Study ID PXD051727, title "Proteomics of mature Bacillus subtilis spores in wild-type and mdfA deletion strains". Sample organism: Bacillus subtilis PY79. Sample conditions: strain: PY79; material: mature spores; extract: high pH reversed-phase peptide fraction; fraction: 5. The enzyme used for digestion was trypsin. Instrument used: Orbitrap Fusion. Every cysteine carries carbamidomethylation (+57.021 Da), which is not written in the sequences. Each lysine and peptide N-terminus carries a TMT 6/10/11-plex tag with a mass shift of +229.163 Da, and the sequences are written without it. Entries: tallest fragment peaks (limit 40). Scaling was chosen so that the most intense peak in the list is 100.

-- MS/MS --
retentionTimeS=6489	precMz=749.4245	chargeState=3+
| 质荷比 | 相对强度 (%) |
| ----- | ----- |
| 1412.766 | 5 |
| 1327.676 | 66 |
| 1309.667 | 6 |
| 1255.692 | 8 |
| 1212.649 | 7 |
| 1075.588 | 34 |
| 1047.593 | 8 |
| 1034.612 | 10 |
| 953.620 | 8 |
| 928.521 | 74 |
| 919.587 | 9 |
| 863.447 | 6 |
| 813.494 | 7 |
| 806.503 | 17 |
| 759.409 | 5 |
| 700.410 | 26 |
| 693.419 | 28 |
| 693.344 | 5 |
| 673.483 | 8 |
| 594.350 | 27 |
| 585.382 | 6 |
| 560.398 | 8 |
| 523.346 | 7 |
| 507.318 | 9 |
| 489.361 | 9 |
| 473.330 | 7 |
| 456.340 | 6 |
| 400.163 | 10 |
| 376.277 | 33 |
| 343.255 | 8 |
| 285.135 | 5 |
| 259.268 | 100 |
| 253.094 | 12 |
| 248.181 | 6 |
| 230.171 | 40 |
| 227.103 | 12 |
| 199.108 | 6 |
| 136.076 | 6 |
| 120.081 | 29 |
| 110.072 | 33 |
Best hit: ILEDLDFHDIIVSMK
Confidence: almost certain, 99%
PTMs: only the fixed ones | Molecular formula: C97[13C]8H170N20[15N]2O29S | Calculated mass: 2245.2434 Da | Precursor error: +3.7 ppm | Share of listed intensity explained: 71% | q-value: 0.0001 | Protein match: 4-hydroxy-3-methylbut-2-en-1-yl diphosphate synthase (flavodoxin) (ispG, P54482) | Residues: 167-181 | Species: Bacillus subtilis | Precursor neutral mass: 2245.252 Da | Residues the ladder does not order: none
Fragment matches: 928.521 = b6, 1327.676 = b9, 230.171 = whole tag, 1075.588 = b7, 110.072 = H immonium, 376.277 = y1, 120.081 = F immonium, 693.419 = y4, 594.350 = y3, 700.410 = b4, 806.503 = y5, 253.094 = internal HD, 1034.612 = y7, 400.163 = internal DFH, 919.587 = y6, 507.318 = y2, 343.255 = b1, 1047.593 = a7, 1212.649 = b8, 813.494 = b5, 456.340 = b2, 585.382 = b3, 1309.667 = b9-H2O, 285.135 = internal FH